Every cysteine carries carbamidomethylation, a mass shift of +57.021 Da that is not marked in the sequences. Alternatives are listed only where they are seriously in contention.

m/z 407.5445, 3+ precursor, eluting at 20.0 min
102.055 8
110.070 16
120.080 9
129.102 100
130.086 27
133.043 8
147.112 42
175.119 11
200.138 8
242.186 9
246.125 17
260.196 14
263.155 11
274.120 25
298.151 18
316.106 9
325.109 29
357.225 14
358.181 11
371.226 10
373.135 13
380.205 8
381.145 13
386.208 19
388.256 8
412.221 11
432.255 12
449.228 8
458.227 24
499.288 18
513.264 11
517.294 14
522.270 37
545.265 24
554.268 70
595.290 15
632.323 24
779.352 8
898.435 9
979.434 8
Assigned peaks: 147.11 y(1) +K, 260.20 y(2) +I, 388.26 y(3) +Q, 517.29 y(4) +E, 632.32 y(5) +D, 779.35 y(6) +M(ox), 979.43 y(8) +AE, 554.27 y(9)(2+) +K, 242.19 b(2) +LK, 129.10 y(1)-18, 130.09 y(1)-17, 371.23 y(3)-17, 499.29 y(4)-18, 522.27 y(9)-64(2+), 545.27 y(9)-18(2+), 386.21 precursor-64(3+), 373.14 int(DEQ), 102.06 Imm-E
Shortlist:
1. LKAEM(ox)DEQIK - 0.99
Error: -0.1 ppm | Intensity explained: 60% | From protein: Golgin subfamily A member 4 (GOLGA4, Q13439) | Residues: 433-442 | Species: Homo sapiens | Neutral mass: 1219.612 Da | Stretches of unproven order: A3-E4

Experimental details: The sample derives from Homo sapiens. Peptides were produced with trypsin as the protease. Ion dissociation was performed by HCD.